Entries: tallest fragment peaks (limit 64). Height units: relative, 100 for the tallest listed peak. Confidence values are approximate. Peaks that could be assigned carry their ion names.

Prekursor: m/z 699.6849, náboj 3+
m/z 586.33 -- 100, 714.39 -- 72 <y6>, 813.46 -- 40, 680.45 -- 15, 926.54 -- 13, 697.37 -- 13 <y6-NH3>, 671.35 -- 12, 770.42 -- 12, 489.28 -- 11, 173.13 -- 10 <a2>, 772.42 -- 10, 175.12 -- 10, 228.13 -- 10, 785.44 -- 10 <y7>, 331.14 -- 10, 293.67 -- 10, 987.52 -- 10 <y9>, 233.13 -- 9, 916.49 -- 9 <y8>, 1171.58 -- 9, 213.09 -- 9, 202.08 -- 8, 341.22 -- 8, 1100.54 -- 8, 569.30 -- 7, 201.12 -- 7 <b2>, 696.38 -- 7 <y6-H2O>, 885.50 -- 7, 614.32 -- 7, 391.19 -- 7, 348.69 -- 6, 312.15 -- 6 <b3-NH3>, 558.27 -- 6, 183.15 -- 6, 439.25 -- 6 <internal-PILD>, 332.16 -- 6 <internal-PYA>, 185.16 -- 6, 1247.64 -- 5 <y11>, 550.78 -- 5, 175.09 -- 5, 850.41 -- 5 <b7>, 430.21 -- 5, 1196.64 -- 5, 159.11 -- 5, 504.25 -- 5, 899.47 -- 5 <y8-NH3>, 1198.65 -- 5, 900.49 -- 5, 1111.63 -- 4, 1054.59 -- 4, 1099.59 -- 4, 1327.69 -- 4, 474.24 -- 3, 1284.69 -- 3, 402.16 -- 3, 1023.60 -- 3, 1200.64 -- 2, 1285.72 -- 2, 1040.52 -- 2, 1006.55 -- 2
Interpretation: SLQNYIMPYAMAPILDEK
Match confidence: 0.90
Elemental formula: C95H149N21O28S2
Theoretical neutral mass: 2096.0322 Da
Error: +0.3 ppm
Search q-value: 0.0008
Protein match: Small subunit processome component 20 homolog (Utp20, Q5XG71)
Species: Mus musculus
Measured neutral mass: 2096.033 Da

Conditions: organism=Mus musculus. Conditions of this sample: material: nuclear extract; extract: GFP-trap immunoprecipitate. Cleavage enzyme: trypsin. Data were collected with HCD fragmentation on Q Exactive HF-X.